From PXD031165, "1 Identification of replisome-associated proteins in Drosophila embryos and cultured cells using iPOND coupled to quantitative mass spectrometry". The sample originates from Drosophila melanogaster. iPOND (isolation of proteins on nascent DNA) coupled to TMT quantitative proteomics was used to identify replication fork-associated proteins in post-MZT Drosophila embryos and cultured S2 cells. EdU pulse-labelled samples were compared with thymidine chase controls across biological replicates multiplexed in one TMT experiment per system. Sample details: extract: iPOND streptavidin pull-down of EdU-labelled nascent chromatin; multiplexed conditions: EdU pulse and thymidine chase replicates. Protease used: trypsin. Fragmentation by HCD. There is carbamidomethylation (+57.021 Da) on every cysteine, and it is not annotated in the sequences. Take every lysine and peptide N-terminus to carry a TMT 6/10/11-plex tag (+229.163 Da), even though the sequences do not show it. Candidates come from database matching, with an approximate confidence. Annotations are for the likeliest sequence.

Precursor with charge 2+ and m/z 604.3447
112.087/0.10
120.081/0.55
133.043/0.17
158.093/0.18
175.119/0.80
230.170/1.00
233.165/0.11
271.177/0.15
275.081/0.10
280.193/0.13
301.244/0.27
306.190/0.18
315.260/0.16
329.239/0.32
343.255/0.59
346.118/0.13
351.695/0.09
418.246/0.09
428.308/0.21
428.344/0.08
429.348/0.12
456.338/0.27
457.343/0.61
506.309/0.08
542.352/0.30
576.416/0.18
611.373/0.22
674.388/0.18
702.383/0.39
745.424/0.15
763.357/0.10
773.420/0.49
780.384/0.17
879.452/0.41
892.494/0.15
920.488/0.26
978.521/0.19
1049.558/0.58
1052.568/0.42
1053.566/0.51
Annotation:
112.087	R-NH3 immonium
120.081	F immonium
133.043	C(cam) immonium
158.093	y1-NH3
175.119	y1
230.170	intact tag
271.177	y2-NH3
275.081	internal NC
301.244	a1
329.239	b1
346.118	internal NCA
418.246	y3-NH3
428.308	b2
506.309	y4
542.352	b3
674.388	a4
702.383	b4
745.424	a5
763.357	y6-NH3
773.420	b5
780.384	y6
879.452	y7
892.494	a6
920.488	b6
What it could be:
1. VVNCAFLR [high, 99%]
Mods: only the fixed ones
Molecular formula: C51[13C]4H91N14[15N]O13S
Calculated monoisotopic mass: 1206.6746 Da
Matched intensity: 60%
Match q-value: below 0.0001
Source protein: Serine/threonine-protein phosphatase Pgam5, mitochondrial (Pgam5, O46084)
Location: 160-167
Organism: Drosophila melanogaster